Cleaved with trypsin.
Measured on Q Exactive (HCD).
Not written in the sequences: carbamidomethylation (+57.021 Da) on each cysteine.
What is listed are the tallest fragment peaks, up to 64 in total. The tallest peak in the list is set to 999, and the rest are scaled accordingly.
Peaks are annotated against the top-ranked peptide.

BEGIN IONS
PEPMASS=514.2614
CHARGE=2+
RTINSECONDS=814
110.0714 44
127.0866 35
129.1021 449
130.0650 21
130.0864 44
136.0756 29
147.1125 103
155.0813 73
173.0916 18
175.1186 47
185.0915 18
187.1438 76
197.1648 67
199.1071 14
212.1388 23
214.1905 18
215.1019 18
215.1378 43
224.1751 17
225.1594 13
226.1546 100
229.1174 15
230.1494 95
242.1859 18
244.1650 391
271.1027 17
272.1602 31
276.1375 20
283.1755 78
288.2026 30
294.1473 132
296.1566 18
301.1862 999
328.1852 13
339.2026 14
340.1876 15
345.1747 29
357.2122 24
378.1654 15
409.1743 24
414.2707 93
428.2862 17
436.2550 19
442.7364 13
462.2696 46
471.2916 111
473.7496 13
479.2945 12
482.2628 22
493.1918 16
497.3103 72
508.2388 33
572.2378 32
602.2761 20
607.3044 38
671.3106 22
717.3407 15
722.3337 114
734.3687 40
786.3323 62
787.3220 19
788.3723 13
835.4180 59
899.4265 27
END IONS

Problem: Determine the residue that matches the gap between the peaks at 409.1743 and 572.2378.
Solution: Observed 163.0635, residue mass 163.0633, matched to tyrosine (Y).

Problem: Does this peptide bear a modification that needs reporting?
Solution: Yes, this peptide carries oxidation on M7.

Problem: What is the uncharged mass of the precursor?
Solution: That works out to 1026.508 Da: (m/z − 1.00728) × 2.

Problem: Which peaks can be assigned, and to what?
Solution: y_1 (147.11); y_2 (294.15); y_3 (409.17); y_4 (572.24); y_5 (671.31); y_6 (786.33); b_2 (242.19); b_3 (357.21); b_6 (734.37); y_1-18 (129.10); y_1-17 (130.09); y_2-64 (230.15); y_2-18 (276.14); y_3-64 (345.17); y_4-64 (508.24); y_5-64 (607.30); y_6-64 (722.33); y_7-64 (835.42); b_2-18 (224.18); b_2-17 (225.16); b_3-18 (339.20); b_3-17 (340.19); b_6-17 (717.34); a_2 (214.19); prec-64(2+) (482.26); imm(Y) (136.08)

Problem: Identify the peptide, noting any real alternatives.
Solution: KIDVYDM[+15.9949]K - near certain

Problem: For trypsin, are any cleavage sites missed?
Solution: The enzyme failed to cut after K1, giving a count of 1.

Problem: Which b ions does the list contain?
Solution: b2, b3 and b6.

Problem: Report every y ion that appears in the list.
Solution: y1, y2, y3, y4, y5 and y6.

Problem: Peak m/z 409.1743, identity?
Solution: m/z 409.1743: y_3, the last 3 residues (DMK), charge 1+.